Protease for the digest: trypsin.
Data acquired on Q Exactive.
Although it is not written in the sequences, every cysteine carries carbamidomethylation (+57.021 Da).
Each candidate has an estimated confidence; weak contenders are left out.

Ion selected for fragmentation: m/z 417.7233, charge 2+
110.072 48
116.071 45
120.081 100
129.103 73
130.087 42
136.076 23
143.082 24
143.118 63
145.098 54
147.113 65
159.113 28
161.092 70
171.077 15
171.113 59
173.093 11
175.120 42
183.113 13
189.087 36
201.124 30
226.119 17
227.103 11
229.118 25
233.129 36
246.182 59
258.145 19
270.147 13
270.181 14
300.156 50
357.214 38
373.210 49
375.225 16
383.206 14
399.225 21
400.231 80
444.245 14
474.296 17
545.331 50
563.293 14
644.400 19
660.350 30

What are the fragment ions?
{"147.11": "y1 +K", "373.21": "y3 +PE", "444.25": "y4 +A", "258.15": "y5(2+) +A", "173.09": "b2 +TA", "129.10": "y1-H2O", "130.09": "y1-NH3", "145.10": "a2", "120.08": "immonium F"}

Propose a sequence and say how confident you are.
* TAFAAPEK: confident

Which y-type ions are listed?
y1, y3, y4 and y5.

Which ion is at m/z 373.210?
What appears at m/z 373.210 is y3, namely the last 3 residues (PEK), charge 1+.